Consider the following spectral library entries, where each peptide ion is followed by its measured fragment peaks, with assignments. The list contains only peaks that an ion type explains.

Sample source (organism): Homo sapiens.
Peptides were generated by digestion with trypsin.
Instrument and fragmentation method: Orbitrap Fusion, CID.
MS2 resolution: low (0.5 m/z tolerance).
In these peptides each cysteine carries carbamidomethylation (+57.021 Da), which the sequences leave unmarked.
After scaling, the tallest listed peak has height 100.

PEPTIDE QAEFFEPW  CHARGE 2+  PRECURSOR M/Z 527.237
pic 159.03 / 3.4 <Imm-W>
pic 205.16 / 10.9 <y1>
pic 302.23 / 100.0 <y2>
pic 312.22 / 6.0 <b3-NH3>
pic 329.26 / 8.6 <b3>
pic 458.24 / 5.0 <b4-H2O>
pic 459.10 / 9.0 <b4-NH3>
pic 476.24 / 7.2 <b4>
pic 605.34 / 11.7 <b5-H2O>
pic 623.23 / 7.5 <b5>
pic 734.41 / 25.6 <b6-H2O>
pic 752.37 / 11.1 <b6>
Confidence: 0.99

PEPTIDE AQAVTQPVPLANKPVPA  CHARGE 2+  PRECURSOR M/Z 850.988
pic 200.04 / 28.1 <b2>
pic 270.98 / 45.5 <b3>
pic 471.18 / 19.6 <b5>
pic 582.24 / 18.4 <b6-NH3>
pic 795.40 / 35.3 <b8>
pic 796.53 / 18.9 <b8 isotope>
pic 906.62 / 48.8 <y9>
pic 907.58 / 32.2 <y9 isotope>
pic 988.45 / 27.6 <b10-NH3 or y10-NH3>
pic 1102.72 / 100.0 <y11>
pic 1103.72 / 76.2 <y11 isotope>
pic 1331.92 / 36.8 <y13>
pic 1332.82 / 20.4 <y13 isotope>
Confidence: 0.99

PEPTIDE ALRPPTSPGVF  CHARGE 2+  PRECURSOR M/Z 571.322
pic 166.06 / 13.2 <y1>
pic 341.29 / 29.1 <b3>
pic 419.32 / 31.8 <y4>
pic 439.27 / 34.4 <b9 2+>
pic 489.09 / 100.0 <b10 2+>
pic 705.35 / 17.4 <b7-H2O>
pic 723.44 / 57.3 <b7>
pic 801.48 / 13.9 <y8>
pic 877.50 / 95.9 <b9>
pic 976.60 / 54.7 <b10>
Confidence: 0.99

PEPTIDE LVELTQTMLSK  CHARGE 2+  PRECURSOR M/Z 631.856
pic 185.12 / 39.0 <a2>
pic 213.18 / 27.7 <b2>
pic 234.22 / 8.3 <y2>
pic 342.30 / 24.6 <b3>
pic 347.25 / 7.3 <y3>
pic 478.28 / 9.9 <y4>
pic 579.24 / 10.3 <y5>
pic 707.50 / 17.0 <y6>
pic 708.49 / 9.7 <y6 isotope>
pic 785.50 / 14.8 <b7>
pic 786.49 / 8.1 <b7 isotope>
pic 808.39 / 40.1 <y7>
pic 809.44 / 22.1 <y7 isotope>
pic 921.59 / 28.6 <y8>
pic 922.57 / 20.4 <y8 isotope>
pic 1032.63 / 10.8 <y9-H2O>
pic 1033.62 / 16.3 <y9-NH3>
pic 1050.60 / 100.0 <y9>
pic 1051.67 / 71.1 <y9 isotope>
pic 1149.69 / 9.7 <y10>
Confidence: 0.99